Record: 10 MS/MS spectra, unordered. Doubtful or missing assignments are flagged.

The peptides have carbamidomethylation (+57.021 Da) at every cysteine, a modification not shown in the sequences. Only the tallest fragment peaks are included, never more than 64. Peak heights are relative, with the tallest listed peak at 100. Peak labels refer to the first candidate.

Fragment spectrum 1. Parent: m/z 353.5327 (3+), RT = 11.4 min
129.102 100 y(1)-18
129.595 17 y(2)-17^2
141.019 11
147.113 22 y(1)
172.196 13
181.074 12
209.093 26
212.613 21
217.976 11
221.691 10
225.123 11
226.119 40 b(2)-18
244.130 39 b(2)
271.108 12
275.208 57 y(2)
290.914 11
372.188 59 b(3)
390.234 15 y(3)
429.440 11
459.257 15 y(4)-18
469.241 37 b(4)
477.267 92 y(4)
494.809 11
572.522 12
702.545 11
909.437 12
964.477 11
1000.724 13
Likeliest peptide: DKQPLSDKK
Probability correct: 99%
Mass error: -0.5 ppm
Source protein: Remodeling and spacing factor 1-like (LOC113497447, A0A7E5VXF6)

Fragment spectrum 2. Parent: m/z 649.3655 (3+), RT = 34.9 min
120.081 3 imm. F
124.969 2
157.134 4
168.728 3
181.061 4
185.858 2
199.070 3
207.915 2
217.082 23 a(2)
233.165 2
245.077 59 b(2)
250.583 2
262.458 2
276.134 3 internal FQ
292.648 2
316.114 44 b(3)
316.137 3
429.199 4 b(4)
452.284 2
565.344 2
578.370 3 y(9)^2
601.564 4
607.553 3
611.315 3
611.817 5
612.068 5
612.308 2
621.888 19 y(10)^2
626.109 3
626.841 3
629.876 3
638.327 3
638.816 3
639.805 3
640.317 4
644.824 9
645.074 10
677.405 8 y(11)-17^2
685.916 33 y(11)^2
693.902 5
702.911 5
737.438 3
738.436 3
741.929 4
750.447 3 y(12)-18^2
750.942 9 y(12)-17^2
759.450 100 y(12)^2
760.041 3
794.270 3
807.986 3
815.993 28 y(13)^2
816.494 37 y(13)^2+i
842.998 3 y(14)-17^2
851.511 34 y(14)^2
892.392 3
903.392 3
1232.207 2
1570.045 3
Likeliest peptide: DEALFQSTPEKRRKKI
Probability correct: 90%
Mass error: +0.1 ppm
Source protein: SWI/SNF-related matrix-associated actin-dependent regulator of chromatin subfamily B member 1-A isoform X1 (LOC113503098, A0A7E5WKR5)

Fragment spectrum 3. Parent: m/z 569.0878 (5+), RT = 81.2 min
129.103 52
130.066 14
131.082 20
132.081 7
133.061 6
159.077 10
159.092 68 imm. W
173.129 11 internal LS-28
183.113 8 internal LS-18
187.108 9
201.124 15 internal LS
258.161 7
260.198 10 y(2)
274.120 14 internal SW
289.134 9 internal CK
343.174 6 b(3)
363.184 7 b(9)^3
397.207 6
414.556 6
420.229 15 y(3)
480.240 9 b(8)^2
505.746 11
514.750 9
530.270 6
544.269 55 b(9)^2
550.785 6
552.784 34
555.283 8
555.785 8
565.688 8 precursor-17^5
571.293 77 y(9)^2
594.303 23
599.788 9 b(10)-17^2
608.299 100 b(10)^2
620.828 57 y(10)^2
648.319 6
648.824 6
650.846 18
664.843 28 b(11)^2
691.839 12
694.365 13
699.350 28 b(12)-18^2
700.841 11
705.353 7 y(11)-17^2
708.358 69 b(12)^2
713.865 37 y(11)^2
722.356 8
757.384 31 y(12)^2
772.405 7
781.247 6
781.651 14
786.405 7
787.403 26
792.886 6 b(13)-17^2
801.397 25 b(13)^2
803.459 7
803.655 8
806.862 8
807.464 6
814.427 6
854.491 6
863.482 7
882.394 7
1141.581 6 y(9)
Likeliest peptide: DRAMSERIQQLSWVGERHLECKL
Probability correct: 90%
Mass error: -5.2 ppm
Source protein: Rab5 GDP/GTP exchange factor isoform X1 (LOC113504389, A0A7E5WP38)

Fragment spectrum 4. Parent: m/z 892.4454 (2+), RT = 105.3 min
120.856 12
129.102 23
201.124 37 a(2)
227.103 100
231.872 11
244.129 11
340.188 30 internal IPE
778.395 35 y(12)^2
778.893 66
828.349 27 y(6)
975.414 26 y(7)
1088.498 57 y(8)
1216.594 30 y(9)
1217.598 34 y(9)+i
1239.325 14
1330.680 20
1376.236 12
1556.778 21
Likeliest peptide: DIPEIKLFGRWSCY
Probability correct: 90%
Mass error: -0.0 ppm

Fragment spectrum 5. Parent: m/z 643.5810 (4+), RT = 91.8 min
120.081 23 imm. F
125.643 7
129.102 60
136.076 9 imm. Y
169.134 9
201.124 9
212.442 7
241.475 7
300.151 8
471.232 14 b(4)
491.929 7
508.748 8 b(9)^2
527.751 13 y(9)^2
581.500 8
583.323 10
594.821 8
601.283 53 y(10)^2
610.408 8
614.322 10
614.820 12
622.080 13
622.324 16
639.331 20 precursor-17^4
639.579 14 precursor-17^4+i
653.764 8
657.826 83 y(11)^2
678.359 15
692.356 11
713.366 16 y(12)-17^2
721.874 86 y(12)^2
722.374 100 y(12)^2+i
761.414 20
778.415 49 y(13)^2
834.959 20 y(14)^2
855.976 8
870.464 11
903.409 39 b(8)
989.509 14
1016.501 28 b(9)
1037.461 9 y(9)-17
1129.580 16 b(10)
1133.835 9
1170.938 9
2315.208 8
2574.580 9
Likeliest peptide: DRAQFNGNLIKIFSGEYERARS
Probability correct: 90%
Mass error: -1.6 ppm
Source protein: SPARC-related modular calcium-binding protein 1 isoform X1 (LOC113493992, A0A7E5VHS4)

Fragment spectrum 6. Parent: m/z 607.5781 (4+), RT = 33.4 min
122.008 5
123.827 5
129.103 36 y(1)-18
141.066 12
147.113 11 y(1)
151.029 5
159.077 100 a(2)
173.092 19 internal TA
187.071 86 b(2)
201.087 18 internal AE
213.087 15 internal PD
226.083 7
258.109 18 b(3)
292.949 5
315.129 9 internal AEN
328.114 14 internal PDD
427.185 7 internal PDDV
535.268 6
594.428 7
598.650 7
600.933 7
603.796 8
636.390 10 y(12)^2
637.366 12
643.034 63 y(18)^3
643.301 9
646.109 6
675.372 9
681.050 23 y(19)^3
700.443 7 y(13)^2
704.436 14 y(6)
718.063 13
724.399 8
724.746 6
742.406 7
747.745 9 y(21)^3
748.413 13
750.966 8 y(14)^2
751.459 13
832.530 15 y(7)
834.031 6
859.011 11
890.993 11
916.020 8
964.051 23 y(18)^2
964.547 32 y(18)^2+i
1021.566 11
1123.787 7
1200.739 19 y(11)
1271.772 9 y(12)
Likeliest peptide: DAAENPDDVTKAPTAVKETKAKK
Probability correct: 90%
Mass error: +7.4 ppm
Source protein: 60S ribosomal protein L13 (LOC113497028, A0A7E5VV98)

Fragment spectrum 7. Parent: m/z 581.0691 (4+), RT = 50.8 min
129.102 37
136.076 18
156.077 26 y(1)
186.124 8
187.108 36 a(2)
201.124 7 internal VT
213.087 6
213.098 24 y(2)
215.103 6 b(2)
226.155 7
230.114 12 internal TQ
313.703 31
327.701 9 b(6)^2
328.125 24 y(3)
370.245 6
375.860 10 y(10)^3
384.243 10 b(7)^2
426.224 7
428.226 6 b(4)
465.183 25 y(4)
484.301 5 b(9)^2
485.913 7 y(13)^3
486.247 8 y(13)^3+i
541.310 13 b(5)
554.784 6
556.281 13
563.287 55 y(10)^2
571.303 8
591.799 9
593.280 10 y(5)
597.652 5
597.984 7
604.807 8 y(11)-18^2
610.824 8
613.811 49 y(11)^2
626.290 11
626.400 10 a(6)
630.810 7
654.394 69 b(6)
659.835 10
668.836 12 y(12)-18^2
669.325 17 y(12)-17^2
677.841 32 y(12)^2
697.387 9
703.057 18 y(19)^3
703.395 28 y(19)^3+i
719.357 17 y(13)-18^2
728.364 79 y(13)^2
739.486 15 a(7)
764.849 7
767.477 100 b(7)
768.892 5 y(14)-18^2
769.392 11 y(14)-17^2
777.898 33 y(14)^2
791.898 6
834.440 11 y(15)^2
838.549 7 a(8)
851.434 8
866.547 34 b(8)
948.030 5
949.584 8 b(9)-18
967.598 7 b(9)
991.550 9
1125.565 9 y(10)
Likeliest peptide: DVGRLLIVTQTPARAHKHDGH
Probability correct: 99%
Mass error: -1.7 ppm
Source protein: La-related protein 1-like (LOC113508673, A0A7E5X2W4)

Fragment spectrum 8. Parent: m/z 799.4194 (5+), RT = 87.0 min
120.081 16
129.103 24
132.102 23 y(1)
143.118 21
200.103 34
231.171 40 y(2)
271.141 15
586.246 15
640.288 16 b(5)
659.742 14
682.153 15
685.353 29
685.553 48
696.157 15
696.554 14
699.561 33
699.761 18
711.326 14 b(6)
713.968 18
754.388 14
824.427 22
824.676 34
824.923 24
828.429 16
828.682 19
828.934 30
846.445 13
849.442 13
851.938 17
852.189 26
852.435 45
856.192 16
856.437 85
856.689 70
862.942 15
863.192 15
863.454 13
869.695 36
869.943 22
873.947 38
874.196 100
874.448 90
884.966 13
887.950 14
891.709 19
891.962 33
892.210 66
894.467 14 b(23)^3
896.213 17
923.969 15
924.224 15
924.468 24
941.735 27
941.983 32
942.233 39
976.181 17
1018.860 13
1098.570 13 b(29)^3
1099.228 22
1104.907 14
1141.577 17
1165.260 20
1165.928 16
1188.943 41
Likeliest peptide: DKHQMAQSEDSPIAMKLKKICLKTPVGEEQAAQAVL
Probability correct: 60%

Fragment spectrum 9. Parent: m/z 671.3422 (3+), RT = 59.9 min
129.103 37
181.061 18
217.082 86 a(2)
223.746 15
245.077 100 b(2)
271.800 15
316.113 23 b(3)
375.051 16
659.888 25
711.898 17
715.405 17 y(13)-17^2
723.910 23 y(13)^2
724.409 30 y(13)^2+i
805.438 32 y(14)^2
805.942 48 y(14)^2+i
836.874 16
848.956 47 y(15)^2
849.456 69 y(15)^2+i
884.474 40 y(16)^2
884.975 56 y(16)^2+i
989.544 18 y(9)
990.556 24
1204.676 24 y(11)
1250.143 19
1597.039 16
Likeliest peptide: DEASYELSKSKTARVAWA
Probability correct: 90%
Mass error: +1.8 ppm
Source protein: U5 small nuclear ribonucleoprotein 200 kDa helicase (LOC113505650, A0A7E5WTU0)

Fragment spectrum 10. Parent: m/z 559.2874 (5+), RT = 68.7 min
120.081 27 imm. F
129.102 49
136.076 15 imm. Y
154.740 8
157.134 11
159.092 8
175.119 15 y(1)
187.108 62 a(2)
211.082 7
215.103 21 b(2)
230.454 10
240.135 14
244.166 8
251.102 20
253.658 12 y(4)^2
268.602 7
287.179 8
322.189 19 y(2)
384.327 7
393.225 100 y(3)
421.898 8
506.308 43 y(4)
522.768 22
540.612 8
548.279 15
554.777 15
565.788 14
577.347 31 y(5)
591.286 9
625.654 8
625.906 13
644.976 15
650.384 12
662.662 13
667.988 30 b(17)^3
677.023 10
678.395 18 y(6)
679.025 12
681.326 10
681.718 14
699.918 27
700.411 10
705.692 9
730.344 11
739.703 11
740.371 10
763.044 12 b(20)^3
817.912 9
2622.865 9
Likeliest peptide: DVEKGTLEREYCGHQKAITALAFR
Probability correct: 90%
Mass error: -2.5 ppm
Source protein: Target of rapamycin complex subunit lst8 (LOC113501701, A0A7E5WE25)

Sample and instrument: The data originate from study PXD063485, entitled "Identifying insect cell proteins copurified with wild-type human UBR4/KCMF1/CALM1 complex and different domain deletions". The analysed material came from Trichoplusia ni. Conditions of this sample: strain: High Five cells; material: purified recombinant human UBR4/KCMF1/CALM1 complex with copurified insect proteins; extract: HisTrap affinity and size-exclusion purification. The peptides come from proteins digested with Asp-N. Precursors were fragmented using HCD; instrument: Orbitrap Exploris 480.